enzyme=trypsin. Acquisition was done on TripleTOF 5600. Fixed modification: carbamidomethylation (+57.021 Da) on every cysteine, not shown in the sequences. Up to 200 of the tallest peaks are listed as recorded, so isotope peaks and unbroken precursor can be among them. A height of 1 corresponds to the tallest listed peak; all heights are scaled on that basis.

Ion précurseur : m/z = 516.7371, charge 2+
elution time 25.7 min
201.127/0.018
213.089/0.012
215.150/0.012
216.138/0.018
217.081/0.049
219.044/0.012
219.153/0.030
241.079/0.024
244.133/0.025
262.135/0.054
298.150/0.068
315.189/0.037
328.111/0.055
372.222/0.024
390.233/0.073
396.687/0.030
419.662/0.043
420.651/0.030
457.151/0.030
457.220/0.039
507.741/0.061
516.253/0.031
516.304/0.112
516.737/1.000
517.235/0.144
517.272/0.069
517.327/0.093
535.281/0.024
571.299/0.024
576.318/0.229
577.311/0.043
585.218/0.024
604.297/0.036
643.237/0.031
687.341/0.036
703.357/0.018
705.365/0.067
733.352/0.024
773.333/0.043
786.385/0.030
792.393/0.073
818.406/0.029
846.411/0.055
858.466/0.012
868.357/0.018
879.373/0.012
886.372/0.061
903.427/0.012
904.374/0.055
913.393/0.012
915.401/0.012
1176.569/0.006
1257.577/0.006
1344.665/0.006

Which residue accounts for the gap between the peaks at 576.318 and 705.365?
Measured gap 129.047 versus residue mass 129.043: a match to glutamate (E).

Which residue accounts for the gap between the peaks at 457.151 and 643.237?
Here the gap is 186.086, a match for tryptophan (W) with its residue mass of 186.079.

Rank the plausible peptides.
(-17.03)-QESEWKDK [0.99]

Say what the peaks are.
213.089 -> a2; 217.081 -> int ES; 241.079 -> b2; 244.133 -> y2-H2O; 262.135 -> y2; 328.111 -> b3; 372.222 -> y3-H2O; 390.233 -> y3; 457.151 -> b4; 516.737 -> precursor(2+); 517.235 -> precursor(2+) iso1; 576.318 -> y4; 643.237 -> b5; 687.341 -> y5-H2O; 705.365 -> y5; 792.393 -> y6; 868.357 -> b7-H2O; 886.372 -> b7; 903.427 -> y7-H2O

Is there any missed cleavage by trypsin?
1 found, after K6.

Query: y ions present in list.
y2, y3, y4, y5 and y6.

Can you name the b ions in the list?
b2, b3, b4, b5 and b7.